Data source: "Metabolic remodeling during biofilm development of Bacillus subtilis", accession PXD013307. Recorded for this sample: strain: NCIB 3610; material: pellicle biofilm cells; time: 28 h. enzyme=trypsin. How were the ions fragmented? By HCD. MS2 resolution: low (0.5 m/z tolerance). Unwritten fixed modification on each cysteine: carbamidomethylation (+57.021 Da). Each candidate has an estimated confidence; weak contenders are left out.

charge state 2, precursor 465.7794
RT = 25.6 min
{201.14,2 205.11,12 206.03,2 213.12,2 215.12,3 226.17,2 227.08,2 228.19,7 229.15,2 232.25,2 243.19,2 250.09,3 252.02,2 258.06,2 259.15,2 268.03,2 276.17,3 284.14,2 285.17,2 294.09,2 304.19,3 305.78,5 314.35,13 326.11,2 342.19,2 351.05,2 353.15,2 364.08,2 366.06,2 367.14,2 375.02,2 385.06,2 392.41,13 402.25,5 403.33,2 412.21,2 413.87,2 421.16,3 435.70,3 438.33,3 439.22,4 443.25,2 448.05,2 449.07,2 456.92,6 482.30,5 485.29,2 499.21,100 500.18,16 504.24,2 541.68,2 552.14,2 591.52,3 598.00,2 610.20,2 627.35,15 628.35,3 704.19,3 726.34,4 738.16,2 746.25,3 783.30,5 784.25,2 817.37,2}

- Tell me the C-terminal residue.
  R = arginine.

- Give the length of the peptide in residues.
  It has 9 residues.

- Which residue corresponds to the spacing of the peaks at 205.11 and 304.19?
  Gap of 99.08 observed, consistent with residue mass 99.07 for valine (V).

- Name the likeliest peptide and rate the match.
  FGVKPGLGR
Confidence: 99%
Not ruled out: none

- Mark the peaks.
  y(5) (499.21), y(5) isotope (500.18), y(6) (627.35), y(6)^2+ (314.35), y(8)^2+ (392.41), b(2) (205.11), y(4) (402.25), y(5)-17 (482.30), y(8) (783.30), y(7) (726.34), b(3) (304.19), y(2)-17 (215.12), y(6) isotope (628.35), a(3) (276.17), y(2) (232.25), y(4) isotope (403.33), y(8) isotope (784.25)